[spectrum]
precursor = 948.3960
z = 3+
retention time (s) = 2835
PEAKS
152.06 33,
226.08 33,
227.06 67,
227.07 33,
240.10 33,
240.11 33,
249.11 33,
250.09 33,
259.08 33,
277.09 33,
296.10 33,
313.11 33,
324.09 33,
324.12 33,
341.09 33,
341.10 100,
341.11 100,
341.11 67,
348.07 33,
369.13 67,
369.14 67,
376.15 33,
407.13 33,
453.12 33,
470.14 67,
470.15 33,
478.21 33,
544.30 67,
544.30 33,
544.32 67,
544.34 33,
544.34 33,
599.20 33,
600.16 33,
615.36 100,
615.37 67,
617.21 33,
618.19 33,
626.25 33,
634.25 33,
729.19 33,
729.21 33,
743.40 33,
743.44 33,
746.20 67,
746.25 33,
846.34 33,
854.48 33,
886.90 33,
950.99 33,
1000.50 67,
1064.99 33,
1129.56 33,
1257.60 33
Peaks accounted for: y5 (544.32), y6 (615.36), y9 (1000.50), y10 (1129.56), y11 (1257.60), y18^2+ (1064.99), b2-H3PO4 (227.06), b3-H3PO4 (341.11), b4-H3PO4 (470.15), internal M[+15.9949]EV (376.15)
Likeliest peptide: [+42.0106]-S[+79.9663]DNEM[+15.9949]EVEEQQEQEEQQAGPSKR
Probability: 0.90
Mods: acetylation on the N-terminus, phosphorylation on S1 and oxidation on M5
Calculated mass: 2842.1237 Da
Precursor mass error: +14.9 ppm
Protein: Uncharacterized protein (CHLRE_12g543450v5, A8IY22)
Taxon: Chlamydomonas reinhardtii
Neutral mass: 2842.166 Da
Order taken from the database: S1-M5, E6-E12, E15-Q17, G19-R23

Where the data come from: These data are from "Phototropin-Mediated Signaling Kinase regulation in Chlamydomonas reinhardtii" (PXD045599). The sample analysed here came from Chlamydomonas reinhardtii. Enzyme: trypsin. Measured on TripleTOF 5600.